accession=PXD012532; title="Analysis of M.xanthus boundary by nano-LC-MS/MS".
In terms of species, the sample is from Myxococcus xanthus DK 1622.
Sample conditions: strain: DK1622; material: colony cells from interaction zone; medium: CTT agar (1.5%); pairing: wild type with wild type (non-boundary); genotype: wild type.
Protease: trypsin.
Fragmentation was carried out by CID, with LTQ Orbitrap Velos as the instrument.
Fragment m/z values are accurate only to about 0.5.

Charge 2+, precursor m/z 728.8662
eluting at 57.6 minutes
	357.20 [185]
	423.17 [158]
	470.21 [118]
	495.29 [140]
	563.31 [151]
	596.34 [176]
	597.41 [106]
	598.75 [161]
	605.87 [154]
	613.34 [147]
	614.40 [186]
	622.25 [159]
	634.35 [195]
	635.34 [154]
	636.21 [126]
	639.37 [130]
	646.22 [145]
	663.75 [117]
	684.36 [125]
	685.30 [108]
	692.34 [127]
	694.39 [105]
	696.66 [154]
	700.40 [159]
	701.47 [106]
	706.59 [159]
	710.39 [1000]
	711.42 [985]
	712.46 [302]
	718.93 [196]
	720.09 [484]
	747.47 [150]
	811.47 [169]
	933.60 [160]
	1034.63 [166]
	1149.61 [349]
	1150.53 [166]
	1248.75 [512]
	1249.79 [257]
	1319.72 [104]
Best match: HAVDTSVLAAEGMR, very strong
Modified residues: none | Share of listed intensity explained: 45% | Bond coverage: 8 of 13 | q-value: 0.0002 | Protein: Male sterility protein-like protein (MXAN_5469, Q1D161) | Position in protein: 133-146 | Taxon: Myxococcus xanthus
Marked peaks: b7+ at 710.39 | y12+ at 1248.75 | precursor-H2O++ at 720.09 | y11+ at 1149.61 | y12+ iso1 at 1249.79 | y6+ at 634.35 | y10+ at 1034.63 | y11+ iso1 at 1150.53 | y9+ at 933.60 | b4+ at 423.17 | y5+ at 563.31 | y7+ at 747.47 | b7-H2O+ at 692.34 | y13+ at 1319.72